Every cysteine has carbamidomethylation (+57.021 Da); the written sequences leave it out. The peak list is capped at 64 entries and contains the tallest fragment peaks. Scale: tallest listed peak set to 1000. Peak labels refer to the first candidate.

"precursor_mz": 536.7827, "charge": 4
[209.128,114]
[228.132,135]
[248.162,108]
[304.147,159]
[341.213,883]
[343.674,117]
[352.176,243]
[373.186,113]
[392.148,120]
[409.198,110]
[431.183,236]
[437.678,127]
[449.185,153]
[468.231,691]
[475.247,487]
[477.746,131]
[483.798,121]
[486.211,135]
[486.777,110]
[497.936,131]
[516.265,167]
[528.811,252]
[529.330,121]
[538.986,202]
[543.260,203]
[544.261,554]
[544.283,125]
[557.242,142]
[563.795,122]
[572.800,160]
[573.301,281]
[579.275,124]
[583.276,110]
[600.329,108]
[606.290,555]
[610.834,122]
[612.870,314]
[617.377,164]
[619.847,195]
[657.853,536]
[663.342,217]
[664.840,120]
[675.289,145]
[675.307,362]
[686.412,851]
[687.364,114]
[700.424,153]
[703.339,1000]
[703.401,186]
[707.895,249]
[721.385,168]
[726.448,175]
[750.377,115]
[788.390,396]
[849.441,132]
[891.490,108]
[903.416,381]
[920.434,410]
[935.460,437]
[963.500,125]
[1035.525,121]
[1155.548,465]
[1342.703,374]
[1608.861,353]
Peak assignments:
475.247  y(4)
606.290  y(5)
703.339  y(6)
352.176  y(6)²⁺
663.342  y(17)³⁺
431.183  b(3)
544.261  b(4)
675.307  b(5)
788.390  b(6)
903.416  b(7)
516.265  b(8)²⁺
572.800  b(9)²⁺
1342.703  b(11)
721.385  b(12)²⁺
563.795  b(9)-H2O²⁺
557.242  int. PMAQE
Ranking: {"RCNLMLDKIPTVPMAQEK": "99%"}
Mods: only the fixed ones
Chemical formula: C91H158N26O27S3
Calculated mass: 2143.0952 Da
Precursor mass error: +3.0 ppm
Intensity explained: 34%
Backbone bonds with an ion: 12 of 17
Measured neutral mass: 2143.102 Da
Order not fixed by the main ion series: C2-N3, P10-T11, A15-K18

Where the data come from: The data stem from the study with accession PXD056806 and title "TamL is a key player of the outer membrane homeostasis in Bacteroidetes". Sample origin: Flavobacterium johnsoniae. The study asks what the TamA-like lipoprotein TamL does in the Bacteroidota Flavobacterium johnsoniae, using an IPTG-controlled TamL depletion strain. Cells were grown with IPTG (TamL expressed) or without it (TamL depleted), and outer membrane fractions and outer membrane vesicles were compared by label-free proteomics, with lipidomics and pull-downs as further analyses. The sample: medium: CYE medium. Cleavage enzyme: trypsin. What were the spectra measured on? timsTOF Pro.